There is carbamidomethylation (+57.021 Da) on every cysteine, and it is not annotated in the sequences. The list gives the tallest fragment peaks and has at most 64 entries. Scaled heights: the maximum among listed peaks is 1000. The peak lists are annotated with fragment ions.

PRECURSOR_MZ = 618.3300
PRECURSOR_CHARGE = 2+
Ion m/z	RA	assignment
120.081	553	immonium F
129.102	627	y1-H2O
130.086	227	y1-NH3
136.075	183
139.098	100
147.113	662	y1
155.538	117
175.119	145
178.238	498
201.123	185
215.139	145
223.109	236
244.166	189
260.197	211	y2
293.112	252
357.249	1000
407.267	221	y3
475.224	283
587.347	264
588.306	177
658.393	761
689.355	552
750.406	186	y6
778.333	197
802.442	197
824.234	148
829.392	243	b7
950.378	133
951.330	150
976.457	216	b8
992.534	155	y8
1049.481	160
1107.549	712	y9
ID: KDEIDLDFLK - 0.99
Formula: C56H90N12O19; Calculated mass: 1234.6445 Da; Precursor mass error: +0.8 ppm; Intensity explained: 40%; Backbone bonds with an ion: 6 of 9; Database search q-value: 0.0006; Source protein: Gem-associated protein 5-like (LOC113507272, A0A7E5WYK4); Residues: 998-1007; Organism: Trichoplusia ni; Order not fixed by the main ion series: E3-I4, D5-D7

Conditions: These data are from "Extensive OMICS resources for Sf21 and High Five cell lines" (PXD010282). The study's record names Spodoptera frugiperda and Trichoplusia ni. Experimental condition: strain: High Five; material: cells; extract: tryptic peptides, high pH reversed-phase prefractionated; method: MaxQuant Andromeda peak list, HCD FTMS. Digestion was done with trypsin. Note that fragments of known charge are reported as if singly charged.